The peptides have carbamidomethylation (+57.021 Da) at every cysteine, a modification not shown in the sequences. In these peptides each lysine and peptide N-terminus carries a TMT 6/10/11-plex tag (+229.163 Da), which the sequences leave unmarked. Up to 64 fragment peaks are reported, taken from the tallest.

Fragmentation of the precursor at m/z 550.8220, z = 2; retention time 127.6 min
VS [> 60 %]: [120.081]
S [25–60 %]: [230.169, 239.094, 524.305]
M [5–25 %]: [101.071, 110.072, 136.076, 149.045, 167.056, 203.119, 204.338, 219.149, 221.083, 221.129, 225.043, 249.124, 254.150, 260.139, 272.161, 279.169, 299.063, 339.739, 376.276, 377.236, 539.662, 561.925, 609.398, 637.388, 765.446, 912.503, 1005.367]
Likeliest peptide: FFIQFVA (95%)
Modifications: only the fixed ones; Peptide ends: one end was not made by the enzyme; Stretches of unproven order: V6-A7
Matched peaks:
120.081,immonium F
524.305,b2
230.169,cleaved tag
637.388,b3
765.446,b4
377.236,b1
101.071,immonium Q
609.398,a3
912.503,b5

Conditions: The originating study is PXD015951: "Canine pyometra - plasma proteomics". organism=Canis lupus familiaris. Plasma proteome profiles of dogs with pyometra, a uterine inflammatory disease from secondary bacterial infection, were compared with clinically healthy dogs. Six healthy and six affected bitches were analysed with TMT sixplex labelling, with a pooled internal standard in each set. Sample conditions: material: blood plasma. Proteins were digested with trypsin. The spectra were recorded on Q Exactive Plus.